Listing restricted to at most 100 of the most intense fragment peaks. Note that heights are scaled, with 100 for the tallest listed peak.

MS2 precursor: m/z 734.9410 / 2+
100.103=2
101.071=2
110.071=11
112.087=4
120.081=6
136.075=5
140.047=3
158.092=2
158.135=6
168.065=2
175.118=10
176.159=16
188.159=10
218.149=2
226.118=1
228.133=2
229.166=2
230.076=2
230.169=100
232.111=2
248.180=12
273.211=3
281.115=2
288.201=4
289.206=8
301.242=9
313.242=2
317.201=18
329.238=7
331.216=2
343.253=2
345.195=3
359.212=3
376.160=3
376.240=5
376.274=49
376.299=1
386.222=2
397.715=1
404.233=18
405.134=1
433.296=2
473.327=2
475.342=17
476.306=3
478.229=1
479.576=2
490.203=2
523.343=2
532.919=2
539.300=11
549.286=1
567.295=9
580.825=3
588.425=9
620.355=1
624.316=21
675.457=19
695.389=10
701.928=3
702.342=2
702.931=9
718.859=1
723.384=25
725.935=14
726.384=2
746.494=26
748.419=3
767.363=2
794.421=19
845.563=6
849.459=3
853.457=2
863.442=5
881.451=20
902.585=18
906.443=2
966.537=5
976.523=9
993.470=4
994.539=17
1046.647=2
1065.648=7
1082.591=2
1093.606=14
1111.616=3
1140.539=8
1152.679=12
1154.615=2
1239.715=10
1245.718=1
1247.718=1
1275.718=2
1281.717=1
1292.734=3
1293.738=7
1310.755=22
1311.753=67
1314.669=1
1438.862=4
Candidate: (tmt)-SSYGVASLVK(tmt) (confidence 99%)
Formula: C61[13C]8H115N13[15N]2O19
Monoisotopic mass: 1467.8703 Da
Matched intensity: 61%
Bond coverage: 9 of 9
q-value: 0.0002
Protein match: VWFA domain-containing protein (NEMVEDRAFT_v1g207953, A7S7E3)
Measured neutral mass: 1467.867 Da
Ions assigned: imm Y at 136.075, GVA internal at 228.133, tag ion at 230.169, a1 at 289.206, b1 at 317.201, a2 at 376.240, y1 at 376.274, b2-H2O at 386.222, b2 at 404.233, y2 at 475.342, a3 at 539.300, b3-H2O at 549.286, b3 at 567.295, y3 at 588.425, b4 at 624.316, y4 at 675.457, a5 at 695.389, b5 at 723.384, precursor-H2O++ at 725.935, y5 at 746.494, b6 at 794.421, y6 at 845.563, a7 at 853.457, b7-H2O at 863.442, b7 at 881.451, y7 at 902.585, a8 at 966.537, b8-H2O at 976.523, b8 at 994.539, y8 at 1065.648, b9 at 1093.606, y9 at 1152.679

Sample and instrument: This one is from Nematostella vectensis. Sample details: material: decellularized mesoglea (extracellular matrix). The proteins were cleaved with trypsin. Instrument of acquisition: Q Exactive.